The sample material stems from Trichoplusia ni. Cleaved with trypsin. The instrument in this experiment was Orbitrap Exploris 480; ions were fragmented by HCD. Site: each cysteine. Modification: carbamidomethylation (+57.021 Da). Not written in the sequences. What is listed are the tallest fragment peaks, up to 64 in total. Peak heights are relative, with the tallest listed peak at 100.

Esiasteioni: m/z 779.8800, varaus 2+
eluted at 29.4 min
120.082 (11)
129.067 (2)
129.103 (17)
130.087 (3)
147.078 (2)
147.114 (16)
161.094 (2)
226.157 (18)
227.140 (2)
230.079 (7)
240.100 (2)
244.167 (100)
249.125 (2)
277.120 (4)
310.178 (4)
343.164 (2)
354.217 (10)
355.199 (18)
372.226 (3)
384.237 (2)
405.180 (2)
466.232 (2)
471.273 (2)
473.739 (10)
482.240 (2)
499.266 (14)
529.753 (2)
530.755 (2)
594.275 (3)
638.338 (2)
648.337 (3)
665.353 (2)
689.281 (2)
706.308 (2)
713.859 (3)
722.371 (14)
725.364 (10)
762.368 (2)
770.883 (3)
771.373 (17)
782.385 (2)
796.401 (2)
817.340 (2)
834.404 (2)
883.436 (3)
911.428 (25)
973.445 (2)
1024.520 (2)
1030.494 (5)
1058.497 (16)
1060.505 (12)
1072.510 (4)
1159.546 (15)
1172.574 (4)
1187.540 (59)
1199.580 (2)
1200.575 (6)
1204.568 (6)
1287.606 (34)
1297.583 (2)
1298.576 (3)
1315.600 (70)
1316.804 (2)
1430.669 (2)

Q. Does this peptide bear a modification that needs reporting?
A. No reportable modification.

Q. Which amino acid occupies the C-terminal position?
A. That is lysine (K).

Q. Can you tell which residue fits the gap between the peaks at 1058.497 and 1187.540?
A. gap=129.043; residue=glutamate (E); residue mass=129.043

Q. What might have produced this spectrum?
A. DNLRPEGEFEQPK - 99%

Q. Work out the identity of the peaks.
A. y1 = 147.114, y2 = 244.167, y3 = 372.226, y5 = 648.337, y7 = 834.404, y9 = 1060.505, y9^2 = 530.755, y11^2 = 665.353, y12^2 = 722.371, b2 = 230.079, b3 = 343.164, b4 = 499.266, b6 = 725.364, b7 = 782.385, b8 = 911.428, b9 = 1058.497, b9^2 = 529.753, b10 = 1187.540, b10^2 = 594.275, b11 = 1315.600, y1-H2O = 129.103, y1-NH3 = 130.087, y2-H2O = 226.157, y2-NH3 = 227.140, y3-H2O = 354.217, y3-NH3 = 355.199, y10-NH3 = 1199.580, y12-NH3^2 = 713.859, b4-NH3 = 482.240, b11-H2O = 1297.583, b11-NH3 = 1298.576, a4 = 471.273, a8 = 883.436, a10 = 1159.546, a11 = 1287.606, parent-H2O^2 = 770.883, parent-NH3^2 = 771.373, int EF-CO = 249.125, int EF = 277.120, int NLR = 384.237, int FEQ = 405.180, int PEGEFE = 689.281, immonium F = 120.082

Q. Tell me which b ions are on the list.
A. b2, b3, b4, b6, b7, b8, b9, b10 and b11.

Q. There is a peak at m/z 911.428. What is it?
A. The ion b8 gives the peak at m/z 911.428; it corresponds to the first 8 residues (DNLRPEGE), charge 1+.

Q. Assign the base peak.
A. The ion at m/z 244.167 is y2, corresponding to the last 2 residues (PK), charge 1+.

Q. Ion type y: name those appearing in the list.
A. y1, y2, y3, y5, y7, y9, y11 and y12.